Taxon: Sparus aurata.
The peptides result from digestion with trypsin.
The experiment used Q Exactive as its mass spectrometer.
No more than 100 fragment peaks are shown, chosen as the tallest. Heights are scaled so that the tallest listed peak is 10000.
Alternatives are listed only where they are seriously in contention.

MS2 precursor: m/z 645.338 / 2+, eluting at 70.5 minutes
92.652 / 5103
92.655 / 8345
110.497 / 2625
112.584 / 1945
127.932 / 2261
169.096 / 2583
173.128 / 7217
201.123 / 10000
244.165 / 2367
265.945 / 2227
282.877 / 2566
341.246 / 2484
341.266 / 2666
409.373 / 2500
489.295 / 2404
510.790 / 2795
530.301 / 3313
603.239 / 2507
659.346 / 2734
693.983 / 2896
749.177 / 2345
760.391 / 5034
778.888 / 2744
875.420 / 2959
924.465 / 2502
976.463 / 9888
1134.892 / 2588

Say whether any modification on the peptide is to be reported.
No modification to report.

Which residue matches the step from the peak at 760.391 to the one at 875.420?
The separation is 115.029, consistent with aspartate (D) at residue mass 115.027.

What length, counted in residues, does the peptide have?
The peptide is 11 residues long.

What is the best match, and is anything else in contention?
SLITDTEQNLR, probability 99%

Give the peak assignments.
530.301	y4
659.346	y5
760.391	y6
875.420	y7
976.463	y8
201.123	b2
173.128	a2

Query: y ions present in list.
y4, y5, y6, y7 and y8.

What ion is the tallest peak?
The peak at m/z 201.123 is assigned to b2, which represents the first 2 residues (SL), charge 1+.

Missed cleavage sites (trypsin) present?
None.